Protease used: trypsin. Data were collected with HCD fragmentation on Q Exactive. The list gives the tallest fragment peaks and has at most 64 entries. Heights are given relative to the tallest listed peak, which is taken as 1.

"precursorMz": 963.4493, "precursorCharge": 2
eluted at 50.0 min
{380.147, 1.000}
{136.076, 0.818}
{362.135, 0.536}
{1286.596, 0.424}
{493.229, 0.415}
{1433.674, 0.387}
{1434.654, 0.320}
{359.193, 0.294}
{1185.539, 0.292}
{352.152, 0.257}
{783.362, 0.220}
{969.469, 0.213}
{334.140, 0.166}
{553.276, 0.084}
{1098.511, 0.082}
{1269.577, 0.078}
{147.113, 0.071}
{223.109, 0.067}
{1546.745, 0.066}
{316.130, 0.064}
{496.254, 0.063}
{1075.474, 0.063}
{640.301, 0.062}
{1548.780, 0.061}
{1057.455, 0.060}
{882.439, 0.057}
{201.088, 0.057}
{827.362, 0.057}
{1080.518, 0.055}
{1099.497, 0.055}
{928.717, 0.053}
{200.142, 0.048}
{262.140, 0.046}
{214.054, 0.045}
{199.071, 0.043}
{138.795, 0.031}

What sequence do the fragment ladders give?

For the precursor at m/z 963.4493 in charge state 2+, the neutral mass is 1924.884 Da.

y series (read from the C-terminus; start 19.018, water plus a proton):
y1 147.113: +128.095 = K
y2 262.140: +115.027 = D
y3 359.193: +97.053 = P
y4 496.254: +137.061 = H
y5 553.276: +57.022 = G
y7 783.362: +230.086 = a gap that fits E + T (order open)
y8 882.439: +99.077 = V
y9 969.469: +87.030 = S
y10 1098.511: +129.042 = E
y11 1185.539: +87.028 = S
y12 1286.596: +101.057 = T
y13 1433.674: +147.078 = F
y14 1546.745: +113.071 = L/I
Intact peptide (MH+) less the final y ion: 379.15 = an unread stretch

Reading the b ions from the N-terminus, with a proton (1.007) as the start:
b? 380.147: +379.140 = an unread stretch
b? 493.229: +113.082 = L/I
b? 640.301: +147.072 = F

Combined: [gap 379.140]LFTSESV[gap 230.086]GHPDK. These steps give only the mass of each gap. L stands for leucine or isoleucine, which have the same mass.

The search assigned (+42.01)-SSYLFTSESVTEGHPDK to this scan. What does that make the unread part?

The gap of 379.140 is (+42.01)-SSY, calculated 379.138.
The gap of 230.086 is TE, calculated 230.090.
Total: 1924.869 Da calculated, 1924.884 Da from the precursor.

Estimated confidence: 0.99
Fragment ions: 136.076 = Imm-Y; 147.113 = y1; 199.071 = b2-H2O; 262.140 = y2; 352.152 = a3; 359.193 = y3; 362.135 = b3-H2O; 380.147 = b3; 493.229 = b4; 496.254 = y4; 553.276 = y5; 640.301 = b5; 783.362 = y7; 882.439 = y8; 969.469 = y9; 1098.511 = y10; 1185.539 = y11; 1269.577 = y12-NH3; 1286.596 = y12; 1433.674 = y13; 1546.745 = y14